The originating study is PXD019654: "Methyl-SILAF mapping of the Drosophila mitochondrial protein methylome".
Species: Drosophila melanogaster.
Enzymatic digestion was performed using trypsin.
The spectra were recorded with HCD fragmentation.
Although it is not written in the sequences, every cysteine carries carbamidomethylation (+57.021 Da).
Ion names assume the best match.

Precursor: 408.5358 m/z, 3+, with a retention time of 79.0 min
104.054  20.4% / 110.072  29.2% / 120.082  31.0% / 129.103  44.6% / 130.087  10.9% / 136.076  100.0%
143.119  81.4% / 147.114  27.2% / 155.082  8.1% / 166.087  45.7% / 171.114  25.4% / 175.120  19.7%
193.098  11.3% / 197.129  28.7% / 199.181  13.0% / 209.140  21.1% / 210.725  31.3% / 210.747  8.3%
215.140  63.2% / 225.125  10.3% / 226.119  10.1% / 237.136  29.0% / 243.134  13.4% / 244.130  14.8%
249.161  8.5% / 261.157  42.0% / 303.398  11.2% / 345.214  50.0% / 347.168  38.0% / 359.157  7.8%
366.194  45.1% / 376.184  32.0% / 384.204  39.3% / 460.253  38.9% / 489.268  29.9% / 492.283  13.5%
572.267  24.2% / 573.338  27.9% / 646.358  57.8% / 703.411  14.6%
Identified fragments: Imm-M at 104.054 | Imm-H at 110.072 | Imm-F at 120.082 | y1-H2O at 129.103 | y1-NH3 at 130.087 | Imm-Y at 136.076 | y1 at 147.114 | a2 at 209.140 | b2 at 237.136 | y2-NH3 at 244.130 | y2 at 261.157 | y3-NH3 at 359.157 | b3-H2O at 366.194 | y3 at 376.184 | b3 at 384.204 | y4 at 489.268 | b5 at 572.267
Likeliest peptide: HVFMGYIDNK [near certain, 99%]
Modifications: none; Theoretical neutral mass: 1222.5805 Da; Mass error: +4.2 ppm; Explained intensity: 47%; Bond coverage: 7 of 9; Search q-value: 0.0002; Protein's organism: Drosophila melanogaster; Neutral mass: 1222.586 Da; Order not shown by the fragments: H1-V2, M4-G5